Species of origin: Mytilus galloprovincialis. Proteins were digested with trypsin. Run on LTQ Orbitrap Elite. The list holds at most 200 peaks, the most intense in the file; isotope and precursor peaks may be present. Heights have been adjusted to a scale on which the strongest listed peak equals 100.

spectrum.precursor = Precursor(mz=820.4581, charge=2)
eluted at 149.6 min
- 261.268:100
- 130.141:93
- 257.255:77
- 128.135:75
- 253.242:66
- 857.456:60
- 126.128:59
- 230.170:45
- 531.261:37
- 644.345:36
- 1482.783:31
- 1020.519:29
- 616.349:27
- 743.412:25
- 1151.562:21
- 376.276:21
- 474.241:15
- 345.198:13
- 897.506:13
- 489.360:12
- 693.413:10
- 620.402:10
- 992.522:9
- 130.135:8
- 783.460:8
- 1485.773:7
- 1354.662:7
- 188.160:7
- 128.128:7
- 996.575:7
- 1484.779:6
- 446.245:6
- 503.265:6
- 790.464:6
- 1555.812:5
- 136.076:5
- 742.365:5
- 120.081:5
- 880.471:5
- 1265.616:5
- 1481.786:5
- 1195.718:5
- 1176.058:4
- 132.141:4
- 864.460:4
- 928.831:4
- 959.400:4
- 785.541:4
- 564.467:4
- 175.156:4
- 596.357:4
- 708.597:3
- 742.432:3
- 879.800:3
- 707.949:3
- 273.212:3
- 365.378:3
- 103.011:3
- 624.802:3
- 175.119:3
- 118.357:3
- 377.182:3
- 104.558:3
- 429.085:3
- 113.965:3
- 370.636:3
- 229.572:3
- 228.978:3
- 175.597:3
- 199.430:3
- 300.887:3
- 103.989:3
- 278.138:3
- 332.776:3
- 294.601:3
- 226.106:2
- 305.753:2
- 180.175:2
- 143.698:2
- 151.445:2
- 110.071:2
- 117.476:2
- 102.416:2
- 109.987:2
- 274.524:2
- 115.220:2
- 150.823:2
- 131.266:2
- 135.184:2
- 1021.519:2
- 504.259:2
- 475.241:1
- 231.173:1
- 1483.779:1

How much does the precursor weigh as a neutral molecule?
It comes to 1638.902 Da, via (m/z − 1.00728) × 2.

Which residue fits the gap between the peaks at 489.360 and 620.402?
The two peaks differ by 131.042; this matches methionine (M), residue mass 131.040.

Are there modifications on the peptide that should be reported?
Yes. Modification list: a TMT 6/10/11-plex tag on the N-terminus and a TMT 6/10/11-plex tag on K10.

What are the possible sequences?
[+229.1629]-DEGIVNYMIK[+229.1629], confident

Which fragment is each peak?
- tag reporter, 126.128
- tag reporter, 128.128
- tag reporter, 128.135
- tag reporter, 130.135
- tag reporter, 130.141
- Y immonium, 136.076
- whole tag, 230.170
- whole tag iso1, 231.173
- b1, 345.198
- y1, 376.276
- internal VNY, 377.182
- a2, 446.245
- b2, 474.241
- b2 iso1, 475.241
- y2, 489.360
- a3, 503.265
- b3, 531.261
- a4, 616.349
- y3, 620.402
- b4, 644.345
- b5, 743.412
- y4, 783.460
- b6, 857.456
- y5, 897.506
- a7, 992.522
- y6, 996.575
- b7, 1020.519
- b7 iso1, 1021.519
- b8, 1151.562

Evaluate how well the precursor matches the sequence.
The theoretical m/z is 820.4601, which gives an error of -2.5 ppm.

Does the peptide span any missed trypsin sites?
None were missed.

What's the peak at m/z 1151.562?
m/z: 1151.562 | Ion: b8 | Description: the first 8 residues (DEGIVNYM), charge 1+